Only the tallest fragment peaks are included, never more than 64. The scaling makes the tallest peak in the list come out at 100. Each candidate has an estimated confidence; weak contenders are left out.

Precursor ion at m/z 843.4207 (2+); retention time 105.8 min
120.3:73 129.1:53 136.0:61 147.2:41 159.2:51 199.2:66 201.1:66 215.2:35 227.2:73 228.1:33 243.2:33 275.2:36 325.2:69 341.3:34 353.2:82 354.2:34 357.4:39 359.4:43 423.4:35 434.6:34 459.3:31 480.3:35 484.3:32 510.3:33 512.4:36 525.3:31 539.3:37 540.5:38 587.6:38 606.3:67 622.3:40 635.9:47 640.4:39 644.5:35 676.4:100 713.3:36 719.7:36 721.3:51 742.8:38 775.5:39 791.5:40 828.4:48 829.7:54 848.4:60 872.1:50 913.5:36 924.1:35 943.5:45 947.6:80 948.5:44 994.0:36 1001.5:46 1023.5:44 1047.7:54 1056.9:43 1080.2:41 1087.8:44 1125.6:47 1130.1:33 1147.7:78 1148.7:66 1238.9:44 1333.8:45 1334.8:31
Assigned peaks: 120.3 -> imm F, 136.0 -> imm Y, 147.2 -> y1, 159.2 -> imm W, 325.2 -> a2, 353.2 -> b2, 539.3 -> b3, 606.3 -> y5, 622.3 -> b4-H2O, 640.4 -> b4, 848.4 -> y7, 947.6 -> y8, 948.5 -> y8 iso1, 1147.7 -> y10, 1148.7 -> y10 iso1, 1333.8 -> y11, 1334.8 -> y11 iso1
Ranked matches:
* [+42.0106]-YFWTVVNQPNFTK - 0.90
PTMs: acetylation on the N-terminus | Elemental formula: C82H112N18O21 | Theoretical neutral mass: 1684.8249 Da | Error: +1.1 ppm | From protein: Probable elongation factor 1-gamma 1 (At1g09640, O04487) | Species: Arabidopsis thaliana | Observed mass: 1684.827 Da

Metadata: The sample derives from Arabidopsis thaliana. The sample: material: seedlings; time: 10 days old. Digested with trypsin. Note that the instrument was Orbitrap Fusion. Fragments were measured at unit resolution, so match them within 0.5 m/z.